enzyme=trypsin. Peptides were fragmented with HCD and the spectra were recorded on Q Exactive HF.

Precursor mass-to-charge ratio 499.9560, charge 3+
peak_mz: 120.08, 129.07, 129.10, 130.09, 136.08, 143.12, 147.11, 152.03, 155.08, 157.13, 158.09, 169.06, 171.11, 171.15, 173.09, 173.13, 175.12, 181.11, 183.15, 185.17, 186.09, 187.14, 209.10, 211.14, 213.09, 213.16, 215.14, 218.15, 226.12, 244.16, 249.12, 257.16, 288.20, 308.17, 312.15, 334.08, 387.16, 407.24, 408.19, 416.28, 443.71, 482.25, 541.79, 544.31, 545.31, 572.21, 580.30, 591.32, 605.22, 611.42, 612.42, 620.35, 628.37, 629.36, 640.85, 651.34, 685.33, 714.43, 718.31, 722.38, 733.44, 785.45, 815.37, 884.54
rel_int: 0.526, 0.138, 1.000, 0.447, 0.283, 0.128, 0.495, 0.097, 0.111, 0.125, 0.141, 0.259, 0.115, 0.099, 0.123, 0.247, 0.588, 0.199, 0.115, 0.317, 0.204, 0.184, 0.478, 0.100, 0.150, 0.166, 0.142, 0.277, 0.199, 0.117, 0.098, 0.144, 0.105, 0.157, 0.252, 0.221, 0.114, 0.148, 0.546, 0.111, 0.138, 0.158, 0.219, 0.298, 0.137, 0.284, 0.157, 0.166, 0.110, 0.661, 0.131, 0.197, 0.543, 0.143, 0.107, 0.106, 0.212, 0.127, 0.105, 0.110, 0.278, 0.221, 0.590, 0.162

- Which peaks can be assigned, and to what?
  y1-H2O = 129.10; y6 = 628.37; y1 = 147.11; b2 = 209.10; y1-NH3 = 130.09; b7 = 733.44; y2 = 218.15; int. PDV = 312.15; b10^2 = 541.79; a2 = 181.11; b6 = 620.35; b11^2 = 591.32; b3 = 308.17; b4 = 407.24; y5-H2O^2 = 257.16; y4 = 416.28; b12^2 = 640.85

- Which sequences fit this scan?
  HAVVVNLHPDVVAK (confidence 99%)

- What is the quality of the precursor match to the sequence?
  The expected m/z is 499.9561, making the error -0.1 ppm.

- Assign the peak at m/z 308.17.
  m/z 308.17 is labelled b3, which refers to the first 3 residues (HAV), charge 1+.

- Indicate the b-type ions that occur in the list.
  b2, b3, b4, b6, b7, b10, b11 and b12.